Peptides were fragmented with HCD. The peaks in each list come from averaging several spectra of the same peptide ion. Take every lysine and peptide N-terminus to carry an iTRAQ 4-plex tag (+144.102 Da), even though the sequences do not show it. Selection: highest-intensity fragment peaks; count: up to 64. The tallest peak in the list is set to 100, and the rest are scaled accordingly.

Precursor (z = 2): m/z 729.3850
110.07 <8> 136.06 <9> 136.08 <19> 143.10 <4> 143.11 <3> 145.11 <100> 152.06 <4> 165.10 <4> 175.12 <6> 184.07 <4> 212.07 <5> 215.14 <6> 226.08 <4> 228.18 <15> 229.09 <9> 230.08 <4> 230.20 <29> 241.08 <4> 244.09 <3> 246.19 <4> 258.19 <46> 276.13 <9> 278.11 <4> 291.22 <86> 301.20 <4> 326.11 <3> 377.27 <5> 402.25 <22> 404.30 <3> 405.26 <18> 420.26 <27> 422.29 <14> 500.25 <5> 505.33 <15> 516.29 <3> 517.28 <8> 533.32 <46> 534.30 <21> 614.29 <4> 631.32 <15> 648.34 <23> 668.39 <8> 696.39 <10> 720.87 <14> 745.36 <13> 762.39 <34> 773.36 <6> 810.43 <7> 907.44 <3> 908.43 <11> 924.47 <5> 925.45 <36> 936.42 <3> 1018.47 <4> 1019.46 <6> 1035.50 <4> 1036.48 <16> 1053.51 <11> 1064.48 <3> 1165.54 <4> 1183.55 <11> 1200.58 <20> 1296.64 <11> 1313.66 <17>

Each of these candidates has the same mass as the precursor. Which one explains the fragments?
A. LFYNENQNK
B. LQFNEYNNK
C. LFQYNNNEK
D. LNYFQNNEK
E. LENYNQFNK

Answer: C, LFQYNNNEK. The matched b and y ions number 7 for A, 7 for B, 14 for C, 8 for D and 5 for E.

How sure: very high
Peak labels:
- 136.08: immonium Y
- 145.11: tag ion
- 226.08: internal NE-H2O
- 229.09: internal NN
- 230.20: a1
- 244.09: internal NE
- 258.19: b1
- 276.13: internal FQ
- 278.11: internal YN
- 291.22: y1
- 377.27: a2
- 402.25: y2-H2O
- 405.26: b2
- 420.26: y2
- 505.33: a3
- 516.29: b3-NH3
- 517.28: y3-NH3
- 533.32: b3
- 534.30: y3
- 631.32: y4-NH3
- 648.34: y4
- 668.39: a4
- 696.39: b4
- 720.87: precursor-NH3^2
- 745.36: y5-NH3
- 762.39: y5
- 810.43: b5
- 907.44: b6-NH3
- 908.43: y6-NH3
- 924.47: b6
- 925.45: y6
- 1035.50: y7-H2O
- 1036.48: y7-NH3
- 1053.51: y7
- 1183.55: y8-NH3
- 1200.58: y8